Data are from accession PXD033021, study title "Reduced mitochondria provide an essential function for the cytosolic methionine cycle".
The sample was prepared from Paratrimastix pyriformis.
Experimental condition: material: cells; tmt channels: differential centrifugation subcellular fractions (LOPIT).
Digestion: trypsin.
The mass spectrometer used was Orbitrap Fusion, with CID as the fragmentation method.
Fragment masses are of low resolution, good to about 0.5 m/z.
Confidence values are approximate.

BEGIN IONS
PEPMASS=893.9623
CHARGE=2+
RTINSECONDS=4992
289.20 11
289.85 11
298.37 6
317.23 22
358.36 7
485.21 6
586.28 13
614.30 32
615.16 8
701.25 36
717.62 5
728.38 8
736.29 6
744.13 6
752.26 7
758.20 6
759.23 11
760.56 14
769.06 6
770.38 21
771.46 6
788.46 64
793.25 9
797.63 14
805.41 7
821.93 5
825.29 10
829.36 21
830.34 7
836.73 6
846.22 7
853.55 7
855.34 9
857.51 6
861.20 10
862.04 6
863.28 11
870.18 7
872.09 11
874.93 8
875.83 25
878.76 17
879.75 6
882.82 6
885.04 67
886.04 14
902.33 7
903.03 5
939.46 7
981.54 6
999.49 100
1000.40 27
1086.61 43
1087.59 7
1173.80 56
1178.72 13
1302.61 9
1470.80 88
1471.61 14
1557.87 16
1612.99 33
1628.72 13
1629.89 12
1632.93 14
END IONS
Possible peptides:
* [TMT6plex]-SPAESSPPPVTFADR, 0.99
Molecular formula: C76[13C]4H124N19[15N]O26 | Calculated mass: 1785.9100 Da | Matched intensity: 66% | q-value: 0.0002 | Protein: Regulator of MON1-CCZ1 complex N-terminal domain-containing protein (PAPYR_3464, A0ABQ8UPP9) | Location: 93-107 | Protein's organism: Paratrimastix pyriformis | Precursor neutral mass: 1785.910 Da
Ions assigned: 999.49 = y9; 1470.80 = y14; 885.04 = precursor-H2O(2+); 788.46 = b6; 1173.80 = y11; 1086.61 = y10; 701.25 = b5; 1612.99 = b14; 614.30 = b4; 1000.40 = y9 isotope; 317.23 = b1; 770.38 = b6-H2O; 1471.61 = y14 isotope; 760.56 = a6; 1178.72 = b10; 586.28 = a4; 289.20 = a1; 1302.61 = y12; 615.16 = b4 isotope; 1087.59 = y10 isotope; 902.33 = y8; 805.41 = y7; 771.46 = b6-H2O isotope; 485.21 = b3; 857.51 = a7; 981.54 = y9-H2O